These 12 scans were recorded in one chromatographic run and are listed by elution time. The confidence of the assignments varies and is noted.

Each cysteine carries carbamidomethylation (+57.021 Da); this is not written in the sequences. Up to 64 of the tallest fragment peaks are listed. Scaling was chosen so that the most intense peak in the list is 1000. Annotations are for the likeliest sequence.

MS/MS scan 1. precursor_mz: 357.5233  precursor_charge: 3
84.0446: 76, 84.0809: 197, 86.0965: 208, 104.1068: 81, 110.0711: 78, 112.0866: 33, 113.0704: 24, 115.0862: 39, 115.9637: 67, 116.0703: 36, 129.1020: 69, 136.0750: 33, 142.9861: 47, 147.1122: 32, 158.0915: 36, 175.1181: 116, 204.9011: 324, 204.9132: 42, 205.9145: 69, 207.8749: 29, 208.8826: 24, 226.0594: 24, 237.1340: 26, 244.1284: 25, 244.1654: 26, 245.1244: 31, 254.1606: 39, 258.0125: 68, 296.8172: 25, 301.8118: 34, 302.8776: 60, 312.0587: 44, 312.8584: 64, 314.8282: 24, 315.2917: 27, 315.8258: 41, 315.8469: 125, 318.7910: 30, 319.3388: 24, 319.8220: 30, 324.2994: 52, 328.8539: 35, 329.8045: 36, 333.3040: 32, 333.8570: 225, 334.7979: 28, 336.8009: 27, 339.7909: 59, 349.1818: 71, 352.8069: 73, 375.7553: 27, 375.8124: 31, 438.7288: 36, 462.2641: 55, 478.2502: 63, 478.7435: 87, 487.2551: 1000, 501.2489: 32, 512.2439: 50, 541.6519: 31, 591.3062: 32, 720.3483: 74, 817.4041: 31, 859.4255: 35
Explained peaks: 175.1181: y1; 349.1818: y3; 462.2641: y4; 591.3062: y5; 720.3483: y6; 438.7288: y7++; 487.2551: y8++; 158.0915: y1-NH3; 245.1244: y2-NH3; 859.4255: y7-NH3; 478.2502: y8-H2O++; 478.7435: y8-NH3++; 512.2439: int PREE; 84.0446: imm. E-H2O; 86.0965: imm. L/I; 112.0866: imm. R-NH3
Best match: PPREELSSR (99%)
Modifications: none
Calculated monoisotopic mass: 1069.5516 Da
Share of listed intensity explained: 43%
Cleavage: one end was not made by the enzyme

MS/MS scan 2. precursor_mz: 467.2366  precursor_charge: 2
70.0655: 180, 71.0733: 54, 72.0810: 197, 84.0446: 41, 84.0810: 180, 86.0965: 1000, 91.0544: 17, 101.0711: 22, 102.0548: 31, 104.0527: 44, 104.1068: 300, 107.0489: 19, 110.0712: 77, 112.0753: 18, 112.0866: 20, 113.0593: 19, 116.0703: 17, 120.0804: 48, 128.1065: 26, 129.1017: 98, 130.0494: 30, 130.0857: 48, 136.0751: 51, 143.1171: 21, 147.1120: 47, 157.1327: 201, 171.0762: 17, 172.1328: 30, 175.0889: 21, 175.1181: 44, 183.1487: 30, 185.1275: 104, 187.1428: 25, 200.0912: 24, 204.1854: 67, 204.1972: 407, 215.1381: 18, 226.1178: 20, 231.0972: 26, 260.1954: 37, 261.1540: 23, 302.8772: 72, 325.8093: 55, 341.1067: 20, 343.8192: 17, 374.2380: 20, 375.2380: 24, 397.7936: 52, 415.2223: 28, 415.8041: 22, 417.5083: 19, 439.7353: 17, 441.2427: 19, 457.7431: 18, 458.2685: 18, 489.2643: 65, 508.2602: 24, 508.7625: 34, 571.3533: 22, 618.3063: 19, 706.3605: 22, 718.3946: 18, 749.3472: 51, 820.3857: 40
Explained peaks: 147.1120: y1; 260.1954: y2; 374.2380: y3; 489.2643: y4; 618.3063: y5; 749.3472: y6; 820.3857: y7; 185.1275: b2; 129.1017: y1-H2O; 130.0857: y1-NH3; 157.1327: a2; 84.0446: imm. E-H2O; 84.0810: imm. K-NH3; 86.0965: imm. L/I; 102.0548: imm. E; 104.0527: imm. M
Best match: LAMEN(+0.98)NIK (95%)
Modifications: deamidation on N5
Calculated monoisotopic mass: 932.4637 Da
Share of listed intensity explained: 46%
Source protein: Lipoamide acyltransferase component of branched-chain alpha-keto acid dehydrogenase complex, mitochondrial (Dbt, P53395)

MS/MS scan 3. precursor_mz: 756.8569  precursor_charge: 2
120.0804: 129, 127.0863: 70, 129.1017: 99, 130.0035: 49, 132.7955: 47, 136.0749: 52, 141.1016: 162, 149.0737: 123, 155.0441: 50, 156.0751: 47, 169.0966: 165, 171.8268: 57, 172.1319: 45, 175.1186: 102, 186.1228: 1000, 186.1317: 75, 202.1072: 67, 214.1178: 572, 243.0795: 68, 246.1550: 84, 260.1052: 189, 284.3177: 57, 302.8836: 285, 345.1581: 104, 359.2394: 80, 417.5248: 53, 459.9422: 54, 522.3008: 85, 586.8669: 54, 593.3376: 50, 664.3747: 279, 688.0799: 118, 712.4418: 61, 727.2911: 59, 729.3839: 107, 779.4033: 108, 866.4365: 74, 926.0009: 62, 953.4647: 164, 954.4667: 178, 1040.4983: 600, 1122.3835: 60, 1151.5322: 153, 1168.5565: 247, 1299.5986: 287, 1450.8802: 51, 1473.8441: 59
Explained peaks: 175.1186: y1; 246.1550: y2; 359.2394: y3; 522.3008: y4; 593.3376: y5; 664.3747: y6; 779.4033: y7; 866.4365: y8; 953.4647: y9; 1040.4983: y10; 1168.5565: y11; 1299.5986: y12; 214.1178: b2; 345.1581: b3; 1151.5322: y11-NH3; 186.1228: a2; 260.1052: int MQ; 136.0749: imm. Y; 954.4667: y9 iso1
Best match: NVMQSSSDAAYLAR (99%)
Modifications: none
Calculated monoisotopic mass: 1511.7038 Da
Share of listed intensity explained: 65%
Source protein: 3-ketoacyl-CoA thiolase, mitochondrial (Acaa2, Q8BWT1)
Cleavage: one end was not made by the enzyme

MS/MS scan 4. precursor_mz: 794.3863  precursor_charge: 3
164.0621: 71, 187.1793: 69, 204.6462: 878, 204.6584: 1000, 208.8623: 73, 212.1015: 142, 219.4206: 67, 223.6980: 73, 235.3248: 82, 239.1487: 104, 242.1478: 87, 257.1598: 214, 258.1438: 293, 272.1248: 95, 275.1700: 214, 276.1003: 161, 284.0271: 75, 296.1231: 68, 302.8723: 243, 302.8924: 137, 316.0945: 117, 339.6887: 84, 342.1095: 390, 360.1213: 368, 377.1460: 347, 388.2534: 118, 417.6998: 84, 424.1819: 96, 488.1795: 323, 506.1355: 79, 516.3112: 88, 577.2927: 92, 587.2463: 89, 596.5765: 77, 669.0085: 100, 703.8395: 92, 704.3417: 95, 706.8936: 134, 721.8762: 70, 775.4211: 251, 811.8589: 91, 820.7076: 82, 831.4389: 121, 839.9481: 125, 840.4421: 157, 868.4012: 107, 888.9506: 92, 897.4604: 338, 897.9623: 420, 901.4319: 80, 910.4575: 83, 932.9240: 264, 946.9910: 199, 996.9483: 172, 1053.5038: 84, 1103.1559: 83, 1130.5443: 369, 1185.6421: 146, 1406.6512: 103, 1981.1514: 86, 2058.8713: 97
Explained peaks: 275.1700: y2; 388.2534: y3; 721.8762: y12++; 1406.6512: b12; 868.4012: b15++; 996.9483: b17++; 1053.5038: b18++; 257.1598: y2-H2O; 258.1438: y2-NH3
Best match: SERSSYEVEELPVTEQELQK isolated at M+1 (40%)

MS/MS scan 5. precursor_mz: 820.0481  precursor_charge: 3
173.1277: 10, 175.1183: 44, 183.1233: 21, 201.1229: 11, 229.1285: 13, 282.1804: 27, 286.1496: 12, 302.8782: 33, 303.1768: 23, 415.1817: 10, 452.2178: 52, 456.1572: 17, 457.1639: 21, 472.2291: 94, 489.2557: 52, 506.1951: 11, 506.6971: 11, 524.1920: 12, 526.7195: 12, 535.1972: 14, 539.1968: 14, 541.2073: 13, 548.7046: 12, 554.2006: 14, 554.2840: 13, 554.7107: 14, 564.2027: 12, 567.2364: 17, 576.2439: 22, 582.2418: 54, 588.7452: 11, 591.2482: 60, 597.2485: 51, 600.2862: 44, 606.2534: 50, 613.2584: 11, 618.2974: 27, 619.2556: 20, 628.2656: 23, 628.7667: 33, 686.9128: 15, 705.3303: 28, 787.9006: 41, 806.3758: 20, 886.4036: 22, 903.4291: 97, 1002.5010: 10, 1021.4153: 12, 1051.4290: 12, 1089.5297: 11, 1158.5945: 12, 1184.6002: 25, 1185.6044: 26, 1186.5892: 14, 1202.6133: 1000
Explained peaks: 175.1183: y1; 903.4291: y8; 452.2178: y8++; 1002.5010: y9; 229.1285: y2-NH3; 286.1496: y5-NH3++; 886.4036: y8-NH3
Best match: DQAEVCQQQQAAPVDEAGREAR isolated at M+2 (60%)

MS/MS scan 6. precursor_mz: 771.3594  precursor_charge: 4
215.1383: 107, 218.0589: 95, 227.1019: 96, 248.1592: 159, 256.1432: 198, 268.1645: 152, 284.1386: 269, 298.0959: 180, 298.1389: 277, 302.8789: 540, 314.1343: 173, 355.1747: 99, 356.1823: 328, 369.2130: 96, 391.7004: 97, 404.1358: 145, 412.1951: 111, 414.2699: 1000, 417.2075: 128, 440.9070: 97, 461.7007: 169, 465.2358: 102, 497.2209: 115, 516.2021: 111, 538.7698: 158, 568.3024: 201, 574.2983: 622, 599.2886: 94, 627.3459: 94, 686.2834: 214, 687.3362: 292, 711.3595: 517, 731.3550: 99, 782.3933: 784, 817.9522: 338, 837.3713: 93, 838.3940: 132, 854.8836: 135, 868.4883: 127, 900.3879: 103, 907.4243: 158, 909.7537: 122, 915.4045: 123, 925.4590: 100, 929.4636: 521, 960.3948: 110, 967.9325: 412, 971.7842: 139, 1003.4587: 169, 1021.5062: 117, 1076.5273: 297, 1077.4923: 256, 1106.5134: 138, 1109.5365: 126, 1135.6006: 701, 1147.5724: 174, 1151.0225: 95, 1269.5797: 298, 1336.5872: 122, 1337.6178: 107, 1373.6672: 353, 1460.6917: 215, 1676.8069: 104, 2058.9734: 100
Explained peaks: 414.2699: y4; 574.2983: y5; 711.3595: y6; 356.1823: y6++; 782.3933: y7; 391.7004: y7++; 929.4636: y8; 465.2358: y8++; 1076.5273: y9; 538.7698: y9++; 1147.5724: y10; 1373.6672: y12; 687.3362: y12++; 1460.6917: y13; 838.3940: y15++; 909.7537: y25+++; 971.7842: y26+++; 355.1747: b3; 412.1951: b4; 461.7007: b9++; 497.2209: b10++; 1106.5134: b11; 1269.5797: b12; 854.8836: b16++; 967.9325: b18++; 1003.4587: b19++; 218.0589: int GC; 227.1019: int PE; 256.1432: int PW-CO; 268.1645: int PGI; 284.1386: int PW; 298.0959: int HC; 298.1389: int PEA; 314.1343: int SPE; 404.1358: int WGC; 516.2021: int FAHC
Best match: APWGCVGHGALYHSQSPEAFFAHCPGIK isolated at M+1 (90%)
Modifications: only the fixed ones
Calculated monoisotopic mass: 3080.4174 Da
Share of listed intensity explained: 66%
Source protein: 2-oxoisovalerate dehydrogenase subunit beta, mitochondrial (Bckdhb, Q6P3A8)

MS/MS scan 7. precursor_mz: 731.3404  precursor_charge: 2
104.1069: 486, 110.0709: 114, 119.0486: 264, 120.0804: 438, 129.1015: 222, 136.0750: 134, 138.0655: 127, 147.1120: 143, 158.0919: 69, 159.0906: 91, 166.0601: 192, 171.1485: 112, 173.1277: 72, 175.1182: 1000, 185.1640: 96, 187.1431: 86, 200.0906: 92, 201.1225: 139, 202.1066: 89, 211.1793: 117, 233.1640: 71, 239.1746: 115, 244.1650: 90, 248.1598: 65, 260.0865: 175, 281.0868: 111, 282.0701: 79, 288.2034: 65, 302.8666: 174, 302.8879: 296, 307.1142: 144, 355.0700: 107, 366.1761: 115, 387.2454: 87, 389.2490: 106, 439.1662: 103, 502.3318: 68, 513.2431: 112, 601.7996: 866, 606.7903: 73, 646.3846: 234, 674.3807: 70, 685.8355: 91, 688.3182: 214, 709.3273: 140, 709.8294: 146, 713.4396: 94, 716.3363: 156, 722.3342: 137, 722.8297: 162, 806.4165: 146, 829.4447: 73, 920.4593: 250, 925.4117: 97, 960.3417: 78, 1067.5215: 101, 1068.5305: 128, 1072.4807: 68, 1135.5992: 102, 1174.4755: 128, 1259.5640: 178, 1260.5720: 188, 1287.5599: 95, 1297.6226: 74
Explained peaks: 175.1182: y1; 288.2034: y2; 389.2490: y3; 502.3318: y4; 646.3846: y6; 806.4165: y7; 920.4593: y8; 1067.5215: y9; 282.0701: b3; 960.3417: b9; 1174.4755: b11; 1287.5599: b12; 158.0919: y1-NH3; 1259.5640: a12; 722.3342: precursor-H2O++; 722.8297: precursor-NH3++; 120.0804: imm. F; 1068.5305: y9 iso1; 1260.5720: a12 iso1
Best match: SGDLFNCGSLTIR and a sodium ion in place of a proton (+21.982 Da), position not fixed by the fragments (90%)
Source protein: 2-oxoisovalerate dehydrogenase subunit beta, mitochondrial (Bckdhb, Q6P3A8)

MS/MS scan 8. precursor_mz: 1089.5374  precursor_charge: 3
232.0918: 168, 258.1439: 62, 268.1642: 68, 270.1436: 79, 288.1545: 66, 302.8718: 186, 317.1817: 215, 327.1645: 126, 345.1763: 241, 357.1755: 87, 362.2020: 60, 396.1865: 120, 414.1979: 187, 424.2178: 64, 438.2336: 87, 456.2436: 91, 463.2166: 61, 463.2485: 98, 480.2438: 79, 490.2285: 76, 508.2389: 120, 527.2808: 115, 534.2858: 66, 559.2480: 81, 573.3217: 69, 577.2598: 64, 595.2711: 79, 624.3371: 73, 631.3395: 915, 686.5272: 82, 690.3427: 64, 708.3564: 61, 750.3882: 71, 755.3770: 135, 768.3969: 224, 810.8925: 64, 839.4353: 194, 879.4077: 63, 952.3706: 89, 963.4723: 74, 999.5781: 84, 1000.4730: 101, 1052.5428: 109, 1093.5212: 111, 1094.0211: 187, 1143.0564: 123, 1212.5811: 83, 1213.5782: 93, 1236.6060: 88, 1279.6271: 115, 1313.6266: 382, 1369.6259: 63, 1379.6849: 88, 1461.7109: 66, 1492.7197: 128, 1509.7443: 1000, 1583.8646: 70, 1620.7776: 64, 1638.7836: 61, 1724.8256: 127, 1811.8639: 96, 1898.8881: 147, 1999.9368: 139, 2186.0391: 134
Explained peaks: 327.1645: y5++; 1509.7443: y12; 755.3770: y12++; 1638.7836: y13; 1492.7197: y12-NH3; 1620.7776: y13-H2O; 810.8925: y13-H2O++; 424.2178: b4-H2O
Best match: QVDVLTTEQLRQN(+0.98)TEIRNMQDVVEDYK isolated at M+1 (20%); else QVDVLTTEQLRQ(+0.98)NTEIRNMQDVVEDYK isolated at M+1 (15%); else QVDVLTTEQ(+0.98)LRQNTEIRNMQDVVEDYK isolated at M+1 (10%); else QVDVLTTEQLRQNTEIRNMQDVVEDYK isolated at M+2 (10%)
Either deamidation, or the instrument picked a heavier isotope.

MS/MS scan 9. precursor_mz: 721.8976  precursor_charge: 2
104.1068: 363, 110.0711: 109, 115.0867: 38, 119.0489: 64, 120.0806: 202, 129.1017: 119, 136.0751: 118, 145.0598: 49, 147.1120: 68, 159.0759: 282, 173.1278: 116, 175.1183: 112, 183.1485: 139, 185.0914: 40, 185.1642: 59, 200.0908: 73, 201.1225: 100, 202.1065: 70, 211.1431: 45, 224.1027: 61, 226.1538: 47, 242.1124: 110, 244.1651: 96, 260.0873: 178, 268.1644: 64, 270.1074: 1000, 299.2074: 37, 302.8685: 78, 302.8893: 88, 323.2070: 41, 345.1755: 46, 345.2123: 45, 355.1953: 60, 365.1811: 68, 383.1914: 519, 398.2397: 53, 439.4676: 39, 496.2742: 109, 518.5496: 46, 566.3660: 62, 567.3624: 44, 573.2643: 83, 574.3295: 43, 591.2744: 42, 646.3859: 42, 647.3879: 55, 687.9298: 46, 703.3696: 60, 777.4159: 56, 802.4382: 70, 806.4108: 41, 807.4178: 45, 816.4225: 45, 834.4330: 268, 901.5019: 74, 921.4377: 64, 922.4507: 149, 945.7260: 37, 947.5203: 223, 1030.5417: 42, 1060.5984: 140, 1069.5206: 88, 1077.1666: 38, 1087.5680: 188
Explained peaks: 147.1120: y1; 244.1651: y2; 345.2123: y3; 777.4159: y7; 834.4330: y8; 947.5203: y9; 1060.5984: y10; 270.1074: b2; 383.1914: b3; 496.2742: b4; 129.1017: y1-H2O; 226.1538: y2-H2O; 398.2397: y4-H2O; 816.4225: y8-H2O; 365.1811: b3-H2O; 242.1124: a2; 355.1953: a3; 268.1644: int LGP; 136.0751: imm. Y
Best match: (+26.02)-DQLLLGPTYATPK (85%)
Modifications: an acetaldehyde adduct on the N-terminus
Calculated monoisotopic mass: 1441.7817 Da
Share of listed intensity explained: 46%
Source protein: Trifunctional enzyme subunit beta, mitochondrial (Hadhb, Q99JY0)

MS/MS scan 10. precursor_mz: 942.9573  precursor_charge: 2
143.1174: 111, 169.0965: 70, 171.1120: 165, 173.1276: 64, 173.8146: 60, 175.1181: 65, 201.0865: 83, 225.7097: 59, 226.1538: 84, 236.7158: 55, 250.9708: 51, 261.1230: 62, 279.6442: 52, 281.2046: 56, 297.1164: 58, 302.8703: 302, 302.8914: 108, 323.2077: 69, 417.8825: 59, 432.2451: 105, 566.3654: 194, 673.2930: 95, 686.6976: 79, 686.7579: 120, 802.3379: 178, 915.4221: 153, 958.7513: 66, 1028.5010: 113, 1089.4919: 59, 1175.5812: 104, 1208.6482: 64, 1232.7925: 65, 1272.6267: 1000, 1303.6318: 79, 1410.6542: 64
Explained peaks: 175.1181: y1; 673.2930: y5; 802.3379: y6; 915.4221: y7; 1028.5010: y8; 1175.5812: y9; 1272.6267: y10; 171.1120: b2; 143.1174: a2; 201.0865: int AE
Best match: AVAENQPFLIEAM(+31.99)TYR (85%)
Modifications: dioxidation on M13
Calculated monoisotopic mass: 1883.9087 Da
Share of listed intensity explained: 50%
Source protein: 2-oxoisovalerate dehydrogenase subunit alpha, mitochondrial (Bckdha, P50136)

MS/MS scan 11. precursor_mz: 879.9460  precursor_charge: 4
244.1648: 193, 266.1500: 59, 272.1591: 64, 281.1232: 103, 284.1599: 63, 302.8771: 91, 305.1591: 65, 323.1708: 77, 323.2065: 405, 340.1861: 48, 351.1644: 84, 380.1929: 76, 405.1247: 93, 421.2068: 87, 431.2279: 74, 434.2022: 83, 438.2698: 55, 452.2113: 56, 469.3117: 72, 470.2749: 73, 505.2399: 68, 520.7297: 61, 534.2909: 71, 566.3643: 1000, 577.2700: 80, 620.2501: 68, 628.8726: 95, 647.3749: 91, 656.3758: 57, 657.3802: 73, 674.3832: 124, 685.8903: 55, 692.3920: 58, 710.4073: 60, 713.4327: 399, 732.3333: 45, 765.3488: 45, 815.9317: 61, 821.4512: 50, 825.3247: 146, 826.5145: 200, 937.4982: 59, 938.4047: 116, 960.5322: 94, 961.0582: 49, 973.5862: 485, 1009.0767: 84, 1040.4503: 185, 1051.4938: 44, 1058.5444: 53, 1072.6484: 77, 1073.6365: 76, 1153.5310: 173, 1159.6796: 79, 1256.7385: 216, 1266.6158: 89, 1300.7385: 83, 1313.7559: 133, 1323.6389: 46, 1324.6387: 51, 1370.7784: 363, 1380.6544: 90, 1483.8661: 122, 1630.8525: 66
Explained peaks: 244.1648: y2; 469.3117: y4; 566.3643: y5; 713.4327: y6; 826.5145: y7; 973.5862: y8; 1072.6484: y9; 1159.6796: y10; 323.2065: int PPK; 421.2068: int SSVF; 470.2749: int FPPK
Best match: KIVPRDCGCKPCICTVPEVSSVFIFPPKPK isolated at M+1 (90%)
Modifications: only the fixed ones
Calculated monoisotopic mass: 3514.7961 Da
Share of listed intensity explained: 40%

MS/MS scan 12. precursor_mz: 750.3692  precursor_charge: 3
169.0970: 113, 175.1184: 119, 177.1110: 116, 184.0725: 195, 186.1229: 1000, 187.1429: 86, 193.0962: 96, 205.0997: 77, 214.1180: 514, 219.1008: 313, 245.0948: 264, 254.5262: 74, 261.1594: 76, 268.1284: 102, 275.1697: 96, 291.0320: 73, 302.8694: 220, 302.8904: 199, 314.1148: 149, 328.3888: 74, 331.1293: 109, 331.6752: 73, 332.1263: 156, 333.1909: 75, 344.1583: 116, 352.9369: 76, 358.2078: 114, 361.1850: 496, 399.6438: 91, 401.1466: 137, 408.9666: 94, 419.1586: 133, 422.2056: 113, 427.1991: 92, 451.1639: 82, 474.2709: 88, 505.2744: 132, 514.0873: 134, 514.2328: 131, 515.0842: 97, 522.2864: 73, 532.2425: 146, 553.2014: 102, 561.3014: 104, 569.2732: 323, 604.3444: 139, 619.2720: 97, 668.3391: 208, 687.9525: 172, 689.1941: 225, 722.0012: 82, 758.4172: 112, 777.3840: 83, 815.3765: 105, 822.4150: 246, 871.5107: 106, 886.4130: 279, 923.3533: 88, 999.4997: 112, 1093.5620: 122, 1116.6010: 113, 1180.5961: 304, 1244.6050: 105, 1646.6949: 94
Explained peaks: 275.1697: y3; 815.3765: y7; 886.4130: y8; 999.4997: y9; 1244.6050: y12; 214.1180: b2; 361.1850: b3; 474.2709: b4; 561.3014: b5; 344.1583: b3-NH3; 186.1229: a2; 333.1909: a3; 314.1148: int SPM(+15.99)-H2O; 332.1263: int SPM(+15.99); 419.1586: int SPM(+15.99)S; 532.2425: int PM(+15.99)SIS; 619.2720: int PM(+15.99)SISS
Best match: NVFLSPM(+15.99)SISSALAMVFM(+31.99)GAK (20%); else NVFLSPM(+15.99)SISSALAM(+31.99)VFMGAK (15%)
Positional isomers that this scan does not fully resolve.

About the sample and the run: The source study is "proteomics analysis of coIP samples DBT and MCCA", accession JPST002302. Material from Mus musculus was analysed. Experimental condition: treatment: anti-DBT antibody pull-down. Proteins were subjected to digestion with trypsin. Instrument: Q Exactive, HCD.